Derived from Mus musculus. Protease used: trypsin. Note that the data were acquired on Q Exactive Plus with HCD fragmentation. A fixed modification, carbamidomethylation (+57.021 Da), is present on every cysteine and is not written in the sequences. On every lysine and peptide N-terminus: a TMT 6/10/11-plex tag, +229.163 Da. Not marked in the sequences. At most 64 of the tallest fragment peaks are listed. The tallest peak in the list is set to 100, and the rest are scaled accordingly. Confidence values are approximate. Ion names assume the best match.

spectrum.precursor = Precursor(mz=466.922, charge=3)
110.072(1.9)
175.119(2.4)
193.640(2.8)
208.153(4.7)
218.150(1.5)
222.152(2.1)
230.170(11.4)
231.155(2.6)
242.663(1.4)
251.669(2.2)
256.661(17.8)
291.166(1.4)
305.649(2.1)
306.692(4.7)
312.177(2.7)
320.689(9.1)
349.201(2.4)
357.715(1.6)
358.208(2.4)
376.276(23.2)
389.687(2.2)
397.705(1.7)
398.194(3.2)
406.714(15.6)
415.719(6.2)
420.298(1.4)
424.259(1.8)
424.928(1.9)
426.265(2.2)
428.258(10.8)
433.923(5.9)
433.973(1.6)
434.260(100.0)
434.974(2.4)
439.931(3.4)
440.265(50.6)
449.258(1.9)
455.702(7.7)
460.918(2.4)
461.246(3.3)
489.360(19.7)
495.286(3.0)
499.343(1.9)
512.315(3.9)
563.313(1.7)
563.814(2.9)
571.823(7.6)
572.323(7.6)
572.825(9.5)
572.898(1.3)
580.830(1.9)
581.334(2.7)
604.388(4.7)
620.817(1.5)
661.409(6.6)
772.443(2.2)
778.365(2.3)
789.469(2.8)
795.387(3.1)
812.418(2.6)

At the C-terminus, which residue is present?
K, lysine.

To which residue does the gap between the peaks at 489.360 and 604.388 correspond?
The separation is 115.028, consistent with aspartate (D) at residue mass 115.027.

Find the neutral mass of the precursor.
Neutral mass: 1397.744 Da; formula: (m/z − 1.00728) × 3.

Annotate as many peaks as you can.
m/z 376.276: y1 +K
m/z 489.360: y2 +I
m/z 604.388: y3 +D
m/z 661.409: y4 +G
m/z 789.469: y5 +Q
m/z 193.640: b1(2+) +R
m/z 222.152: b2(2+) +G
m/z 305.649: b3(2+) +S(+79.97)
m/z 398.194: b5(2+) +QG
m/z 455.702: b6(2+) +D
m/z 772.443: y5-NH3
m/z 426.265: b2-NH3
m/z 512.315: b3-H3PO4
m/z 256.661: b3-H3PO4(2+)
m/z 320.689: b4-H3PO4(2+)
m/z 349.201: b5-H3PO4(2+)
m/z 812.418: b6-H3PO4
m/z 406.714: b6-H3PO4(2+)
m/z 434.260: p-H3PO4(3+)
m/z 460.918: p-H2O(3+)
m/z 461.246: p-NH3(3+)
m/z 230.170: cleaved tag

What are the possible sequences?
RGS(+79.97)QGDIK [0.99]

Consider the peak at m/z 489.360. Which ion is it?
Ion: y2. m/z: 489.360. Corresponds to the last 2 residues (IK), charge 1+.

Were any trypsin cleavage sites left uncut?
The missed-cleavage count is 1, with no cut after R1.

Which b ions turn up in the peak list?
b1, b2, b3, b5 and b6.